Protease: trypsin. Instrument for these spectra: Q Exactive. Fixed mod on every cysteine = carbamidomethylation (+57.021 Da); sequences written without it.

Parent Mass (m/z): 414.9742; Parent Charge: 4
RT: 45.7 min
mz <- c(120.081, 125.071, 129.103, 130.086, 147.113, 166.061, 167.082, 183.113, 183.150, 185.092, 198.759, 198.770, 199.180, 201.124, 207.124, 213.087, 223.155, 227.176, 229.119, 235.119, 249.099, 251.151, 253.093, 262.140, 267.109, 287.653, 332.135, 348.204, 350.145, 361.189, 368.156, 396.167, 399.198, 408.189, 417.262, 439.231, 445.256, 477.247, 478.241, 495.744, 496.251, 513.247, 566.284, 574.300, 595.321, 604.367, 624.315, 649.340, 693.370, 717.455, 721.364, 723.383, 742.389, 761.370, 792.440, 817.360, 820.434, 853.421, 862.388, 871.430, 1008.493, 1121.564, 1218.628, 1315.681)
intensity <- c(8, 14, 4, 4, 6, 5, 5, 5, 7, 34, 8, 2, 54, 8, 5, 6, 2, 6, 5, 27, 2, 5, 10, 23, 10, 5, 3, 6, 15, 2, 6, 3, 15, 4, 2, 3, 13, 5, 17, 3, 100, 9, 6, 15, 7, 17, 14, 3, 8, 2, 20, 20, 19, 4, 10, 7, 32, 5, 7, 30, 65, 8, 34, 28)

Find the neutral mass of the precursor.
Take the m/z, subtract 1.00728, multiply what remains by 4, and you get 1655.868 Da.

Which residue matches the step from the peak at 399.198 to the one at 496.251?
Between the peaks lies a gap of 97.053, matching proline (P), for which the residue mass is 97.053.

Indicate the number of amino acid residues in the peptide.
The peptide is 14 residues long.

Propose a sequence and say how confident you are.
* LIDPPLHEFVPHDK [99%]

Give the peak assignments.
147.113 [y1 +K], 262.140 [y2 +D], 399.198 [y3 +H], 496.251 [y4 +P], 595.321 [y5 +V], 742.389 [y6 +F], 871.430 [y7 +E], 1008.493 [y8 +H], 1121.564 [y9 +L], 1218.628 [y10 +P], 1315.681 [y11 +P], 439.231 [y11 3+], 227.176 [b2 +LI], 129.103 [y1-H2O], 130.086 [y1-NH3], 478.241 [y4-H2O], 853.421 [y7-H2O], 495.744 [y8-H2O 2+], 649.340 [y11-H2O 2+], 199.180 [a2], 185.092 [int DP-CO], 201.124 [int ID-CO], 207.124 [int PH-CO], 213.087 [int DP], 223.155 [int LH-CO], 229.119 [int ID], 235.119 [int PH], 249.099 [int HE-H2O], 251.151 [int LH], 253.093 [int HD], 267.109 [int HE], 348.204 [int PLH], 350.145 [int PHD], 445.256 [int PPLH], 477.247 [int PLHE], 513.247 [int HEFV], 574.300 [int PPLHE], 624.315 [int PLHEF], 721.364 [int PPLHEF], 723.383 [int PLHEFV], 120.081 [F immonium]

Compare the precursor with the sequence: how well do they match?
The expected m/z is 414.9741, making the error +0.3 ppm.